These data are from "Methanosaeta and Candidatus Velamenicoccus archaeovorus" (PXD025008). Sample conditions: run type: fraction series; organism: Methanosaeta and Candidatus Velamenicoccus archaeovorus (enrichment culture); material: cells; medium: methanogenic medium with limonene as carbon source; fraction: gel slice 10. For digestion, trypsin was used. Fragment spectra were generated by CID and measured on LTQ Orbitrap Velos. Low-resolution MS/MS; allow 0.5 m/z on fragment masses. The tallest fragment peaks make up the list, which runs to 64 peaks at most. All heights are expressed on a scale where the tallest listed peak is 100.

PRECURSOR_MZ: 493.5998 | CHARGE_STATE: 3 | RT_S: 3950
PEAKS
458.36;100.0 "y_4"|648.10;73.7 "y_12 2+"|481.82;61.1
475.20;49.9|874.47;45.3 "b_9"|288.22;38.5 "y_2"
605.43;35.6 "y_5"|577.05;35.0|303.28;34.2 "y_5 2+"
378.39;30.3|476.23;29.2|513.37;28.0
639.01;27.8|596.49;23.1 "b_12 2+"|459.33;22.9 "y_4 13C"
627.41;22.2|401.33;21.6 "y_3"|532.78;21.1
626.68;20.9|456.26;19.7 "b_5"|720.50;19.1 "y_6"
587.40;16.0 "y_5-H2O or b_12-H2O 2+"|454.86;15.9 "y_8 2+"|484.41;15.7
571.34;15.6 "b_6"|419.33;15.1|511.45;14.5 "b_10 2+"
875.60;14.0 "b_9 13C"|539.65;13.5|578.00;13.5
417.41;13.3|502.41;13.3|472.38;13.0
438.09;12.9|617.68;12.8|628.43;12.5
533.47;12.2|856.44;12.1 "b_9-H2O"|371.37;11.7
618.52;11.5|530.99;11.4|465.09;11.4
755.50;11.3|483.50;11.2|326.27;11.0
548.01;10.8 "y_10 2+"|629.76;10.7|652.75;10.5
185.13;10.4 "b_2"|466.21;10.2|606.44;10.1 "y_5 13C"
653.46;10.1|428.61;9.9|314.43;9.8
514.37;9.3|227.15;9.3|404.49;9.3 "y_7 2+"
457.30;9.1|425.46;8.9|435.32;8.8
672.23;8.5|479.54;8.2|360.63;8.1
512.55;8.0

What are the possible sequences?
ALSLADTSDFGILR (99%)

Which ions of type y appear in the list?
y2, y3, y4, y5, y6, y7, y8, y10 and y12.

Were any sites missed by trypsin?
No missed sites.

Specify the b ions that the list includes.
b2, b5, b6, b9, b10 and b12.

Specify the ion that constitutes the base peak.
It is y_4 at m/z 458.36: the last 4 residues (GILR), charge 1+.